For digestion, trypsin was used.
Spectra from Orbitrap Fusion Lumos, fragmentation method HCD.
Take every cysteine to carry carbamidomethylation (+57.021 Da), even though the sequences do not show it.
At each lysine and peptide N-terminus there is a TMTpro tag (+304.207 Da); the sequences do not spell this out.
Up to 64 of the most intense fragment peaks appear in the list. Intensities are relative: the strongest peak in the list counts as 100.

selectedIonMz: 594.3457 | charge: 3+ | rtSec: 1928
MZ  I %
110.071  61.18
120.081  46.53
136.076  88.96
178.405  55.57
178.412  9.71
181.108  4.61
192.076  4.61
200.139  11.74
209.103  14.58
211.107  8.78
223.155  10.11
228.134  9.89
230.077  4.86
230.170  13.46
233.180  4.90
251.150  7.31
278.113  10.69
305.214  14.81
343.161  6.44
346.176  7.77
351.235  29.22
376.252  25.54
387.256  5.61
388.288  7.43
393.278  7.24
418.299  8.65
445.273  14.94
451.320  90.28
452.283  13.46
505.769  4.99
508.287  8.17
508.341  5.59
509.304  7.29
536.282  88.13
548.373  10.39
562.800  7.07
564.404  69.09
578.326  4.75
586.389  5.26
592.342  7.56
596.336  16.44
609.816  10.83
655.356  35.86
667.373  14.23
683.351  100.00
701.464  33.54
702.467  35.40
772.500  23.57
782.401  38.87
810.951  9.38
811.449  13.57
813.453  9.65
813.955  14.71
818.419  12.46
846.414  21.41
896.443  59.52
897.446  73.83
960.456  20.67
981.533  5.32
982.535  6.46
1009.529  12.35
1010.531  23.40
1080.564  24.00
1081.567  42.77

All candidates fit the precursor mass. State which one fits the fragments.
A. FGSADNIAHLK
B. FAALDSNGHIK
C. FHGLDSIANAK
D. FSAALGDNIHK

A fits best. Matched b and y ions per candidate: 13 for A, 6 for B, 2 for C and 5 for D.

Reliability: high, 99%
Peak annotations: {"y1": 451.320, "y2": 564.404, "y3": 701.464, "y3++": 351.235, "y4": 772.500, "b1": 452.283, "b2": 509.304, "b3": 596.336, "b4": 667.373, "b5": 782.401, "b6": 896.443, "b7": 1009.529, "b8": 1080.564, "b3-H2O": 578.326, "a7": 981.533, "internal DNI": 343.161, "imm. H": 110.071, "imm. F": 120.081, "whole tag": 305.214, "a7 isotope": 982.535}